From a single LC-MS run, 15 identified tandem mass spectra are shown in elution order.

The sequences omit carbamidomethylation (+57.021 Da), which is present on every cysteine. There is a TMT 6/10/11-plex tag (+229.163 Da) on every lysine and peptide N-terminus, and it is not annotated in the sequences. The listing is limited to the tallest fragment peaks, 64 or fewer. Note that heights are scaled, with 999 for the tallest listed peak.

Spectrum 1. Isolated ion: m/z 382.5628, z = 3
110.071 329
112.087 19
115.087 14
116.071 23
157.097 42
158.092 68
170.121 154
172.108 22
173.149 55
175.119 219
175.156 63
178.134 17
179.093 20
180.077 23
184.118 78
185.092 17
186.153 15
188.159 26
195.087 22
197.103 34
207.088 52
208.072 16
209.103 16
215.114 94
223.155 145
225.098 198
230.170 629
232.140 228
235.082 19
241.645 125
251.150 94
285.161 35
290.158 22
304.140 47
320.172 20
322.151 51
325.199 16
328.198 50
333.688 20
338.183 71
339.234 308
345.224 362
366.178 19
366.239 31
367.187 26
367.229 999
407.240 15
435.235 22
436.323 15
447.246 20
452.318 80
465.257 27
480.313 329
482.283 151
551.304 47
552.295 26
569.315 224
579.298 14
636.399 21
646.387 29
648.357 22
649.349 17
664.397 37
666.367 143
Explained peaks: 110.071 [imm H]; 112.087 [imm R-NH3]; 157.097 [int PS-CO]; 158.092 [y1-NH3]; 175.119 [y1]; 184.118 [b1²⁺]; 185.092 [int PS]; 197.103 [int SH-CO]; 207.088 [int SH-H2O]; 215.114 [y2-NH3]; 223.155 [int HI-CO]; 225.098 [int SH]; 230.170 [intact tag]; 232.140 [y2]; 241.645 [y4²⁺]; 251.150 [int HI]; 285.161 [y5²⁺]; 304.140 [int PSH-H2O]; 320.172 [int SHI-H2O]; 322.151 [int PSH]; 328.198 [y3-NH3]; 333.688 [y6²⁺]; 338.183 [int SHI]; 339.234 [a1]; 345.224 [y3]; 367.229 [b1]; 435.235 [int LPSH]; 452.318 [a2]; 465.257 [y4-NH3]; 480.313 [b2]; 482.283 [y4]; 551.304 [y5-H2O]; 569.315 [y5]; 636.399 [a4]; 646.387 [b4-H2O]; 648.357 [y6-H2O]; 664.397 [b4]; 666.367 [y6]
Hits: {"HLPSHIGR": 0.99}
Mass error: -0.2 ppm | Matched intensity: 88% | Backbone bonds with an ion: 7 of 7 | Source protein: Ribosomal L1 domain-containing protein 1 (Rsl1d1, Q8BVY0) | Species: Mus musculus | Residues whose order the peaks leave open: none

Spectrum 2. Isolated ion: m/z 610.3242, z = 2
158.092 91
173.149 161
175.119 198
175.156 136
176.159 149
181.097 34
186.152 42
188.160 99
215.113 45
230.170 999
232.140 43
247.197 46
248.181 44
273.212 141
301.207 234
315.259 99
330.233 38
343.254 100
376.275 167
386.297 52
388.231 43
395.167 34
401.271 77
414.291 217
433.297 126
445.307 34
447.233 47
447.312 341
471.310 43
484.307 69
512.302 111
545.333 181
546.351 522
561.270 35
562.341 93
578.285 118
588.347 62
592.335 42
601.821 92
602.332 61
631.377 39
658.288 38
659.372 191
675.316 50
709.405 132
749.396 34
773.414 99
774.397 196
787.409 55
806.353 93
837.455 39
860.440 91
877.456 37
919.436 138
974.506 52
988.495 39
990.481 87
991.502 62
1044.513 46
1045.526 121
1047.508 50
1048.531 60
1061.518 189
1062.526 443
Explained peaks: 158.092 [y1-NH3]; 175.119 [y1]; 215.113 [y2-NH3]; 230.170 [intact tag]; 232.140 [y2]; 273.212 [a1]; 301.207 [b1]; 386.297 [a2]; 395.167 [y7-NH3²⁺]; 414.291 [b2]; 447.233 [y4]; 545.333 [b3]; 561.270 [y5]; 631.377 [a4]; 658.288 [y6-NH3]; 659.372 [b4]; 675.316 [y6]; 773.414 [b5]; 806.353 [y7]; 860.440 [b6]; 919.436 [y8]; 988.495 [b7]; 1045.526 [b8]
Hits: {"ALMNNSQGR": 0.99}
Mass error: -0.3 ppm | Matched intensity: 42% | Backbone bonds with an ion: 8 of 8 | Residues whose order the peaks leave open: none

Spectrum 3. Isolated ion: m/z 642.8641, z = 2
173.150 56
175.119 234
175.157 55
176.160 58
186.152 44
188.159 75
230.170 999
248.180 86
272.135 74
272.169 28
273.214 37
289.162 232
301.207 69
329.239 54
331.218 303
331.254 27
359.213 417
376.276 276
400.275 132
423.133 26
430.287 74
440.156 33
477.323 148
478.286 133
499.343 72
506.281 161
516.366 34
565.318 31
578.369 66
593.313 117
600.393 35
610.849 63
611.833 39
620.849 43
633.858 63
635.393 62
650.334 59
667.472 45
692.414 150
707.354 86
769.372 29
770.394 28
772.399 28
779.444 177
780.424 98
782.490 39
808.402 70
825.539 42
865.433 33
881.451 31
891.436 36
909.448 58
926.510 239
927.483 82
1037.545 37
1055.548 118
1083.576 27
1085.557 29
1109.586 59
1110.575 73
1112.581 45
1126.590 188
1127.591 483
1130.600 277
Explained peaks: 230.170 [intact tag]; 331.218 [a1]; 359.213 [b1]; 376.276 [y1]; 477.323 [y2]; 478.286 [a2]; 506.281 [b2]; 565.318 [a3]; 578.369 [y3]; 593.313 [b3]; 633.858 [parent-H2O²⁺]; 635.393 [y4]; 650.334 [b4]; 692.414 [y5]; 707.354 [b5]; 779.444 [y6]; 808.402 [b6]; 881.451 [a7]; 891.436 [b7-H2O]; 909.448 [b7]; 926.510 [y7]
Hits: {"EFSGGTTK": 0.99}
Mass error: +0.7 ppm | Matched intensity: 52% | Backbone bonds with an ion: 7 of 7 | Source protein: Histone-lysine N-methyltransferase, H3 lysine-36 specific (Nsd1, O88491) | Species: Mus musculus | Residues whose order the peaks leave open: none

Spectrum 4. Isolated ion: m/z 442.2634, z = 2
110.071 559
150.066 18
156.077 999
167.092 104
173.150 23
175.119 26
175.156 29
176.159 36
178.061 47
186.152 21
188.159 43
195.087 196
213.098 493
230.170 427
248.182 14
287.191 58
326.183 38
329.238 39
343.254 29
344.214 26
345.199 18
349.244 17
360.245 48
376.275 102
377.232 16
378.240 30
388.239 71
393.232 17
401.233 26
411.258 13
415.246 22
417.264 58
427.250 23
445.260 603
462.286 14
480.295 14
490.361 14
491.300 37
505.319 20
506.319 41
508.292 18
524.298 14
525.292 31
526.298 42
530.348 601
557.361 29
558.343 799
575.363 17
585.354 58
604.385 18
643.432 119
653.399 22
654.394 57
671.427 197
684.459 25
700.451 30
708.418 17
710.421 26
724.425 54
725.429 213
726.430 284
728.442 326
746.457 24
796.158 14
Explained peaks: 110.071 [imm H]; 156.077 [y1]; 195.087 [y2-H2O]; 213.098 [y2]; 230.170 [intact tag]; 287.191 [b1]; 326.183 [y3]; 360.245 [a2]; 388.239 [b2]; 417.264 [a3]; 427.250 [b3-H2O]; 445.260 [b3]; 530.348 [a4]; 558.343 [b4]; 643.432 [a5]; 671.427 [b5]; 700.451 [a6]; 728.442 [b6]
Hits: {"GTGLLGH": 0.95}
Mass error: -0.4 ppm | Matched intensity: 76% | Backbone bonds with an ion: 6 of 6 | Residues whose order the peaks leave open: none

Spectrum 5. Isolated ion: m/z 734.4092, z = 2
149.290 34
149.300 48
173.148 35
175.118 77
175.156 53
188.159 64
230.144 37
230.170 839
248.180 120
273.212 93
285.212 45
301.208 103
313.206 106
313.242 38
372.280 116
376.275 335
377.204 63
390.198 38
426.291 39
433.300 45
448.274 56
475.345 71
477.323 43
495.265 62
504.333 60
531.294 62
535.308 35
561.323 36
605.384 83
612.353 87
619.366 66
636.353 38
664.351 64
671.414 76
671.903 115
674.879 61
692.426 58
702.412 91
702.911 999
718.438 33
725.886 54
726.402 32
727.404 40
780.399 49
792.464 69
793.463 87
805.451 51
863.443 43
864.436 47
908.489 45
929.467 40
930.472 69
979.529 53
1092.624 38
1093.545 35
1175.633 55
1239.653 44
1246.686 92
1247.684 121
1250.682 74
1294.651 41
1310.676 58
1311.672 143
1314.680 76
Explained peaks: 230.170 [intact tag]; 376.275 [y1]; 377.204 [b1]; 426.291 [b2-CH4SO]; 475.345 [y2]; 561.323 [b3]; 612.353 [b4-CH4SO]; 702.412 [parent-CH4SO²⁺]; 725.886 [parent-NH3²⁺]; 792.464 [y5]; 864.436 [b6]
Hits: {"M[+15.9949]IADTSEVK": 0.90}
Mass error: -1.2 ppm | Matched intensity: 29% | Backbone bonds with an ion: 6 of 8 | Residues whose order the peaks leave open: I2-A3, T5-S6

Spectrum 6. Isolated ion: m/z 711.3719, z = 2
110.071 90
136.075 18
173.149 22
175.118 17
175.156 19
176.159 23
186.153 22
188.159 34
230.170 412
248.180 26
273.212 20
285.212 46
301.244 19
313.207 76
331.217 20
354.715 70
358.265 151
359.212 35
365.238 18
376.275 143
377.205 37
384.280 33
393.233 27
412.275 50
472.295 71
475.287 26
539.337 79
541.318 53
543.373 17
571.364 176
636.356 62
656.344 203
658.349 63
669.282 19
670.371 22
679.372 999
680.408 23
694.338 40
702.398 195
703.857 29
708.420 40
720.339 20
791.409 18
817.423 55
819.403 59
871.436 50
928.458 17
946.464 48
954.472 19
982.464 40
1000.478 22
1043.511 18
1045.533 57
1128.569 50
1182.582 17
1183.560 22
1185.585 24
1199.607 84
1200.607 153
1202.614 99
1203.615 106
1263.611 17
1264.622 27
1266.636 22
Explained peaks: 136.075 [imm Y]; 230.170 [intact tag]; 358.265 [y1-H2O]; 376.275 [y1]; 377.205 [b1]; 412.275 [b2-CH4SO]; 539.337 [y2]; 541.318 [b3-CH4SO]; 656.344 [b4-CH4SO]; 679.372 [parent-CH4SO²⁺]; 702.398 [y3]; 720.339 [b4]; 817.423 [y4]; 819.403 [b5-CH4SO]; 928.458 [y5-H2O]; 946.464 [y5]; 982.464 [b6-CH4SO]; 1045.533 [y6]
Hits: {"M[+15.9949]VEDYYK": 0.90}
Mass error: -1.5 ppm | Matched intensity: 57% | Backbone bonds with an ion: 6 of 6 | Residues whose order the peaks leave open: none

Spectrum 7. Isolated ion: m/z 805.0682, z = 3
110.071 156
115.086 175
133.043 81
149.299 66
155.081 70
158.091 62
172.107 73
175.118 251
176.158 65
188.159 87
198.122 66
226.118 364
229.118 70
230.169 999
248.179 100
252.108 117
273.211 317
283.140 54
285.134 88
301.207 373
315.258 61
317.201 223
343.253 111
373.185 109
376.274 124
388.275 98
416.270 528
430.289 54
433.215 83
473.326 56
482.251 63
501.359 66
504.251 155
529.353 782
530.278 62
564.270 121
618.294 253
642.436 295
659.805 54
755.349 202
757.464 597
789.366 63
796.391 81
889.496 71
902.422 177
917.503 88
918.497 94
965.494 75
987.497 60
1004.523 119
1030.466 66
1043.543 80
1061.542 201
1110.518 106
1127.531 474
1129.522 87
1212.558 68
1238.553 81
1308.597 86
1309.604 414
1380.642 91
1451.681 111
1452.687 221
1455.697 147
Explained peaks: 110.071 [imm H]; 133.043 [imm C(cam)]; 155.081 [int GP]; 158.091 [y1-NH3]; 175.118 [y1]; 198.122 [int PQ-CO]; 226.118 [int PQ]; 229.118 [int ID]; 230.169 [intact tag]; 252.108 [int HN]; 283.140 [int GPQ]; 285.134 [int FH]; 317.201 [b1]; 373.185 [int PQF]; 388.275 [a2]; 416.270 [b2]; 433.215 [y4]; 501.359 [a3]; 504.251 [y5]; 529.353 [b3]; 564.270 [y10²⁺]; 618.294 [y6]; 642.436 [b4]; 755.349 [y7]; 757.464 [b5]; 889.496 [a6]; 902.422 [y8]; 917.503 [b6]; 1004.523 [b7]; 1043.543 [b8-H2O]; 1061.542 [b8]; 1127.531 [y10]; 1238.553 [y11-NH3]
Hits: {"SVIIDCSGPQPQFHNAGSNR": 0.99}
Mass error: +0.8 ppm | Matched intensity: 67% | Backbone bonds with an ion: 15 of 19 | Residues whose order the peaks leave open: P9-Q10, P11-Q12, G17-N19

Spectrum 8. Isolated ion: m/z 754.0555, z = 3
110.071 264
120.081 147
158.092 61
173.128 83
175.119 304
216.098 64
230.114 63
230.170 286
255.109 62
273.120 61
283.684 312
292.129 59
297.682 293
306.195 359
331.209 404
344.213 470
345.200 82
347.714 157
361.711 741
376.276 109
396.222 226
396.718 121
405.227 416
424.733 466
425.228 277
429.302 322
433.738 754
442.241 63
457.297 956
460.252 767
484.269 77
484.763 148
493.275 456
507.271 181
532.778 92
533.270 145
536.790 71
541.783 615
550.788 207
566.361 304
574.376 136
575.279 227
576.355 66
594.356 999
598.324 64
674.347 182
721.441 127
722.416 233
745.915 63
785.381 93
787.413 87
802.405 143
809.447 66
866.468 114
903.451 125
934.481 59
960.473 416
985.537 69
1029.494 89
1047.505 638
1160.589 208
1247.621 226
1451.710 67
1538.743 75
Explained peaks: 110.071 [imm H]; 120.081 [imm F]; 158.092 [y1-NH3]; 175.119 [y1]; 216.098 [int QS]; 230.114 [int TQ]; 230.170 [intact tag]; 255.109 [int QSG-H2O]; 273.120 [int QSG]; 292.129 [int SGF]; 297.682 [b3²⁺]; 331.209 [y3]; 344.213 [b1]; 361.711 [b4²⁺]; 396.222 [b5-H2O²⁺]; 396.718 [b5-NH3²⁺]; 405.227 [b5²⁺]; 424.733 [b6-H2O²⁺]; 425.228 [b6-NH3²⁺]; 429.302 [a2]; 433.738 [b6²⁺]; 442.241 [y4-H2O]; 457.297 [b2]; 460.252 [y4]; 507.271 [b7²⁺]; 541.783 [b8-H2O²⁺]; 550.788 [b8²⁺]; 566.361 [a3]; 575.279 [y5]; 594.356 [b3]; 598.324 [b9-H2O²⁺]; 674.347 [y6]; 722.416 [b4]; 785.381 [y7-NH3]; 802.405 [y7]; 809.447 [b5]; 866.468 [b6]; 903.451 [y8]; 960.473 [y9]; 1029.494 [y10-H2O]; 1047.505 [y10]; 1160.589 [y11]; 1247.621 [y12]; 1451.710 [y14]; 1538.743 [y15]
Hits: {"NLHQSGFSLSGTQVDEGVR": 0.99}
Mass error: +0.0 ppm | Matched intensity: 83% | Backbone bonds with an ion: 17 of 18 | Residues whose order the peaks leave open: G17-V18

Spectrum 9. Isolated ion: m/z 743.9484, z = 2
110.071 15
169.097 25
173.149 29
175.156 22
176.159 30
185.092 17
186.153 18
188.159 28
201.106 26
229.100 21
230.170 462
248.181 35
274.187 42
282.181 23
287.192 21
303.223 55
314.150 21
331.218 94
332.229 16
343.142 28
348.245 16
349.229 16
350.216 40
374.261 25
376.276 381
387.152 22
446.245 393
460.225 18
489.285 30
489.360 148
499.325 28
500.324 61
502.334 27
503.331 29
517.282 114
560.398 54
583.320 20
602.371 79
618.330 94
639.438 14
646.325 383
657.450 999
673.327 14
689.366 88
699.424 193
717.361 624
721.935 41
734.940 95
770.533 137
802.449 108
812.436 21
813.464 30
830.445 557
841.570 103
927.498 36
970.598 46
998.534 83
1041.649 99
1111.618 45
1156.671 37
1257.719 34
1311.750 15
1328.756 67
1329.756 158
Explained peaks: 169.097 [int PA]; 230.170 [intact tag]; 282.181 [int ALP]; 303.223 [a1]; 331.218 [b1]; 376.276 [y1]; 387.152 [int DAEA]; 446.245 [b2]; 489.285 [a3]; 489.360 [y2]; 517.282 [b3]; 560.398 [y3]; 618.330 [a4]; 639.438 [y4-H2O]; 646.325 [b4]; 657.450 [y4]; 689.366 [a5]; 717.361 [b5]; 734.940 [parent-H2O²⁺]; 770.533 [y5]; 802.449 [a6]; 812.436 [b6-H2O]; 830.445 [b6]; 841.570 [y6]; 927.498 [b7]; 998.534 [b8]; 1041.649 [y8]; 1111.618 [b9]; 1156.671 [y9]
Hits: {"TDAEALPALK": 0.99}
Mass error: +0.9 ppm | Matched intensity: 80% | Backbone bonds with an ion: 9 of 9 | Source protein: Bifunctional 3'-phosphoadenosine 5'-phosphosulfate synthase 1 (Papss1, Q60967) | Species: Mus musculus | Residues whose order the peaks leave open: none

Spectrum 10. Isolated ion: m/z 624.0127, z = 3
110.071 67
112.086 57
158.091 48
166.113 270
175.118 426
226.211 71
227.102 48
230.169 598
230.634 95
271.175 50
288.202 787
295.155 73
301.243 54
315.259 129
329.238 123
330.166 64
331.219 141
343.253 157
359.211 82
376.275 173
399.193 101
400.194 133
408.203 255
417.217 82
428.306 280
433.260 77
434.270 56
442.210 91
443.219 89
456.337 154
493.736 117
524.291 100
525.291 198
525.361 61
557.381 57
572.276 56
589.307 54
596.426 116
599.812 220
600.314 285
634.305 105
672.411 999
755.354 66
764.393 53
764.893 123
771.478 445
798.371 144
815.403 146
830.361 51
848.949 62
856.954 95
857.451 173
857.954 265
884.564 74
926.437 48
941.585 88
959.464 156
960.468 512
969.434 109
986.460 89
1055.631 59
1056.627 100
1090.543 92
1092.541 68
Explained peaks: 112.086 [imm R-NH3]; 158.091 [y1-NH3]; 166.113 [y2²⁺]; 175.118 [y1]; 227.102 [int PE]; 230.169 [intact tag]; 230.634 [y3²⁺]; 295.155 [y4²⁺]; 315.259 [a1]; 330.166 [int ITD]; 331.219 [y2]; 343.253 [b1]; 399.193 [y6-H2O²⁺]; 408.203 [y6²⁺]; 456.337 [b2]; 493.736 [y8²⁺]; 557.381 [b3]; 572.276 [y4-NH3]; 589.307 [y4]; 599.812 [y10²⁺]; 600.314 [y10²⁺+i]; 672.411 [b4]; 764.393 [y13²⁺]; 771.478 [b5]; 798.371 [y6-NH3]; 815.403 [y6]; 884.564 [b6]; 941.585 [b7]; 969.434 [y8-NH3]; 986.460 [y8]; 1055.631 [b8]
Hits: {"IITDVIGNPEEERR": 0.99}
Mass error: +0.2 ppm | Matched intensity: 55% | Backbone bonds with an ion: 12 of 13 | Residues whose order the peaks leave open: P9-E10

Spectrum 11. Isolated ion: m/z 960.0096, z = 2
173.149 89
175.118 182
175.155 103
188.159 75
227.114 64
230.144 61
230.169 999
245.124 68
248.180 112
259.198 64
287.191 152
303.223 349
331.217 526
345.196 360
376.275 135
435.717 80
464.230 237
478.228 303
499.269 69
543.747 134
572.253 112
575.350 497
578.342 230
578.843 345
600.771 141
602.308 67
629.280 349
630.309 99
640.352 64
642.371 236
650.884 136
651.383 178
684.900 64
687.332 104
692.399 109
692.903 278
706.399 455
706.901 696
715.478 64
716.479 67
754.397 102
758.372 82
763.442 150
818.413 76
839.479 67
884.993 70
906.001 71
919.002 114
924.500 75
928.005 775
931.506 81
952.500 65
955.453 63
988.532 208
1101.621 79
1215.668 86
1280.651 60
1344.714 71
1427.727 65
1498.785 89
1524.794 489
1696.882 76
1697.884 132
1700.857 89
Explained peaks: 175.118 [y1]; 230.169 [intact tag]; 245.124 [y2-NH3]; 303.223 [a1]; 331.217 [b1]; 575.350 [y5]; 640.352 [b4-CH4SO]; 924.500 [b7-CH4SO]; 928.005 [parent-CH4SO²⁺]; 931.506 [y8]; 988.532 [y9]; 1101.621 [y10]; 1215.668 [y11]; 1344.714 [y12]; 1524.794 [y14-CH4SO]
Hits: {"TPM[+15.9949]ENIGLQDSLLSR": 0.99}
Mass error: +0.7 ppm | Matched intensity: 39% | Backbone bonds with an ion: 8 of 14 | Residues whose order the peaks leave open: P2-M3, L8-D10, S11-S14

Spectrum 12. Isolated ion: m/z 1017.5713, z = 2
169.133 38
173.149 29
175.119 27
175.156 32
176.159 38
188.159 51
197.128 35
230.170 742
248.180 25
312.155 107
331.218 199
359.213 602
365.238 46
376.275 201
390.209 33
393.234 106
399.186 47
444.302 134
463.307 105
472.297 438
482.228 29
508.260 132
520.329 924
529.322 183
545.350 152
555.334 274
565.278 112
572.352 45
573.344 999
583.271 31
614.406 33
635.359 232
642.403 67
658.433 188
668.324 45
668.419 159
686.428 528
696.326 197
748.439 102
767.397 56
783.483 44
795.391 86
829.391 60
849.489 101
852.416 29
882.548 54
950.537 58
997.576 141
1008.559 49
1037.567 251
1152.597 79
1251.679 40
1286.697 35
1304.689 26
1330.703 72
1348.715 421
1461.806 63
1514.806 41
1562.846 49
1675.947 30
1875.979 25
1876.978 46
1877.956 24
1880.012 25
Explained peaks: 169.133 [int PV-CO]; 197.128 [int PV]; 230.170 [intact tag]; 312.155 [int PVD]; 331.218 [a1]; 359.213 [b1]; 376.275 [y1]; 399.186 [int PVDS]; 444.302 [a2]; 463.307 [y2]; 472.297 [b2]; 520.329 [y3]; 545.350 [a3]; 555.334 [b3-H2O]; 573.344 [b3]; 635.359 [y4]; 658.433 [a4]; 668.419 [b4-H2O]; 686.428 [b4]; 748.439 [y5]; 783.483 [b5]; 849.489 [y6]; 882.548 [b6]; 950.537 [y7]; 997.576 [b7]; 1008.559 [parent-H2O²⁺]; 1037.567 [y8]; 1152.597 [y9]; 1286.697 [b10]; 1330.703 [y11-H2O]; 1348.715 [y11]; 1461.806 [y12]; 1514.806 [b12]; 1562.846 [y13]
Hits: {"ELTLPVDSTTLDGSK": 0.99}
Mass error: -0.9 ppm | Matched intensity: 82% | Backbone bonds with an ion: 14 of 14 | Residues whose order the peaks leave open: none

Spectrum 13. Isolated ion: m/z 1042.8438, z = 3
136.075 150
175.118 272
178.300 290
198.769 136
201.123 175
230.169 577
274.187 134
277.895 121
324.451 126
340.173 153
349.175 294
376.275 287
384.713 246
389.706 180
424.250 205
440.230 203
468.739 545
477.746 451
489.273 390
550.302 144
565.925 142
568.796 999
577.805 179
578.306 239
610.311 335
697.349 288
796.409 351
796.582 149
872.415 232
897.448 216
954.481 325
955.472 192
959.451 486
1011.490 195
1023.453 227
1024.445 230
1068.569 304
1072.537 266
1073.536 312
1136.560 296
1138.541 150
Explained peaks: 136.075 [imm Y]; 175.118 [y1]; 201.123 [int VT]; 230.169 [intact tag]; 274.187 [y2]; 340.173 [b5-H2O²⁺]; 349.175 [b5²⁺]; 389.706 [b6-H2O²⁺]; 424.250 [b2]; 440.230 [b7-H2O²⁺]; 468.739 [b8-H2O²⁺]; 477.746 [b8²⁺]; 489.273 [y4]; 568.796 [b10-H2O²⁺]; 577.805 [b10²⁺]; 578.306 [b10²⁺+i]; 610.311 [b4]; 697.349 [b5]; 796.409 [b6]; 872.415 [y8-CH4SO]; 897.448 [b7]; 954.481 [b8]; 959.451 [y9-CH4SO]; 1023.453 [y9]; 1072.537 [y10-CH4SO]; 1073.536 [y10-CH4SO+i]
Hits: {"GHADSVTGLSLSSEGSYLLSNAM[+15.9949]DNTVR": 0.90}
Mass error: -1.4 ppm | Matched intensity: 73% | Backbone bonds with an ion: 11 of 27 | Residues whose order the peaks leave open: G1-H2, A3-D4, L9-S10, L11-L19, S20-D24, N25-T26

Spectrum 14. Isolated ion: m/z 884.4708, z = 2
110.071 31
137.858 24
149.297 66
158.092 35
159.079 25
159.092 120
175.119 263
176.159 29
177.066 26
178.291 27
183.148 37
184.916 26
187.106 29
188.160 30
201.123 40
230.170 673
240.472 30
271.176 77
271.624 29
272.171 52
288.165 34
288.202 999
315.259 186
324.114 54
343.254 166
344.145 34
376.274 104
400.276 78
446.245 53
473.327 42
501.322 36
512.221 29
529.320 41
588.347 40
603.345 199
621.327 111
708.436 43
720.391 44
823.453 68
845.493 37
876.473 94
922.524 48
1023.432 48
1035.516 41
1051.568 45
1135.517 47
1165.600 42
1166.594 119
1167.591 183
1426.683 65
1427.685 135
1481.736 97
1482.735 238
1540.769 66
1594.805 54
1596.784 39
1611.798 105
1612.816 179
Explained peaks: 158.092 [y1-NH3]; 175.119 [y1]; 230.170 [intact tag]; 271.176 [y2-NH3]; 288.202 [y2]; 315.259 [a1]; 343.254 [b1]; 344.145 [int VED]; 400.276 [b2]; 473.327 [a3]; 501.322 [b3]; 603.345 [y5]; 1165.600 [b9]
Hits: {"IGTSFSVEDISDIR": 0.99}
Mass error: +1.0 ppm | Matched intensity: 50% | Backbone bonds with an ion: 6 of 13 | Source protein: Ribosomal RNA small subunit methyltransferase NEP1 (Emg1, O35130) | Species: Mus musculus | Residues whose order the peaks leave open: S4-D9, I10-D12

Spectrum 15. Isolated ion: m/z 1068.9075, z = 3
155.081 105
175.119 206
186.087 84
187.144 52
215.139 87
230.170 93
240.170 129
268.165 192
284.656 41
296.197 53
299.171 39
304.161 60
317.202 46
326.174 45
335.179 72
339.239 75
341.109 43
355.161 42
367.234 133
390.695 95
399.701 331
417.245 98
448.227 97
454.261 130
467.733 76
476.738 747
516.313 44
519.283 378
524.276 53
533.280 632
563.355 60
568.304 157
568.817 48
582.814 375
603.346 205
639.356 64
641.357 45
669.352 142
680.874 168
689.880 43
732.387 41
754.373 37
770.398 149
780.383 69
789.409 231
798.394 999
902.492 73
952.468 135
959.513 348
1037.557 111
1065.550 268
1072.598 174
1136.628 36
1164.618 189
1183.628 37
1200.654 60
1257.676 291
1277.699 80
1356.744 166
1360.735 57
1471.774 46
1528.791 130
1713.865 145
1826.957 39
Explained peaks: 155.081 [int PG]; 175.119 [y1]; 186.087 [int GQ]; 187.144 [int LT-CO]; 215.139 [int LT]; 230.170 [intact tag]; 268.165 [int PGL]; 284.656 [b3²⁺]; 299.171 [int LGQ]; 304.161 [y2]; 317.202 [b1]; 326.174 [b4-H2O²⁺]; 335.179 [b4²⁺]; 367.234 [int PGLV]; 390.695 [b5-H2O²⁺]; 399.701 [b5²⁺]; 417.245 [y3]; 448.227 [b6²⁺]; 454.261 [b2]; 467.733 [b7-H2O²⁺]; 476.738 [b7²⁺]; 516.313 [y4]; 524.276 [b8-H2O²⁺]; 533.280 [b8²⁺]; 568.304 [b3]; 582.814 [b9²⁺]; 603.346 [y5]; 639.356 [b10²⁺]; 641.357 [a4]; 669.352 [b4]; 680.874 [b11-H2O²⁺]; 689.880 [b11²⁺]; 732.387 [y6]; 770.398 [a5]; 780.383 [b5-H2O]; 789.409 [y7]; 798.394 [b5]; 902.492 [y8]; 952.468 [b7]; 959.513 [y9]; 1037.557 [a8]; 1065.550 [b8]; 1072.598 [y10]; 1136.628 [a9]; 1164.618 [b9]; 1183.628 [y11-NH3]; 1200.654 [y11]; 1257.676 [y12]; 1277.699 [b10]; 1356.744 [y13]; 1360.735 [b11-H2O]; 1471.774 [y14]; 1528.791 [y15]; 1713.865 [y17]; 1826.957 [y18]
Hits: {"SHNTEPGLVLTLGQGDVGQLGLGESVLER": 0.99}
Mass error: +0.5 ppm | Matched intensity: 91% | Backbone bonds with an ion: 27 of 28 | Source protein: Regulator of chromosome condensation (Rcc1, Q8VE37) | Species: Mus musculus | Residues whose order the peaks leave open: G13-Q14

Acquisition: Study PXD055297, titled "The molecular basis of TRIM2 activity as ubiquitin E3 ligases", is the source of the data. Organisms in this study: Homo sapiens and Mus musculus. Recorded for this sample: method: TMT isobaric labelling, high pH reversed-phase fractionation, nanoLC-MS/MS DDA; fraction: fraction 11. Protein digestion was performed with trypsin. Fragmentation | HCD.